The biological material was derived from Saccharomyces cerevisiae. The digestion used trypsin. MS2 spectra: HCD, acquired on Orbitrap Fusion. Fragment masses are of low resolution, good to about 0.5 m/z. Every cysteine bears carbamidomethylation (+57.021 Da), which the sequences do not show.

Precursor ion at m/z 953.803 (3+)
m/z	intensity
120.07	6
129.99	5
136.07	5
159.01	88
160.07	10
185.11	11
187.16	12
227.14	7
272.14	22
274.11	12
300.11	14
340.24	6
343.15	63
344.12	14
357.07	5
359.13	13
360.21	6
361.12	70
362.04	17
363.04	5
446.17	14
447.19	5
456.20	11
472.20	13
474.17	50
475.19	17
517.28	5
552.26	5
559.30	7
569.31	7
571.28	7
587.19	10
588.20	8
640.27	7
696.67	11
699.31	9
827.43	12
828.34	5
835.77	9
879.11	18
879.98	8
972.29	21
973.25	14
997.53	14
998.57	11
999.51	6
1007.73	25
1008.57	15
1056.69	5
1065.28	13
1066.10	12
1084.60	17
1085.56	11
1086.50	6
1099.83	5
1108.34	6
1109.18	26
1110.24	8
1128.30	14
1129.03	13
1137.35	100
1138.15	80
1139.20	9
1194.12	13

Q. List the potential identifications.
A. SSWLIGSDAWSYDLGHSGIQQVLSSR(+10.01)
Match confidence: confident, 99%

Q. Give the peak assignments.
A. y21^2 1137.35; imm(W) 159.01; b3 361.12; b3-18 343.15; b4 474.17; y18^2 1007.73; y2 272.14; y17^2 972.29; y16^2 879.11; b4+i 475.19; y10 1084.60; b3+i 362.04; a4 446.17; y9 997.53; y4 472.20; y3 359.13; y19^2 1065.28; y7 827.43; y10+i 1085.56; y1 185.11; y9+i 998.57; b4-18 456.20; y13^2 696.67; b5 587.19; y15^2 835.77; y6 699.31; y5 571.28; a5 559.30; b5-18 569.31; imm(Y) 136.07

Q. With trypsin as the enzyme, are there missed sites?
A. No missed cleavages.

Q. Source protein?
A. Sulfite reductase [NADPH] subunit beta (MET5, P47169), residues 476 to 501.

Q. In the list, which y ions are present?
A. y1, y2, y3, y4, y5, y6, y7, y9, y10, y13, y15, y16, y17, y18, y19 and y21.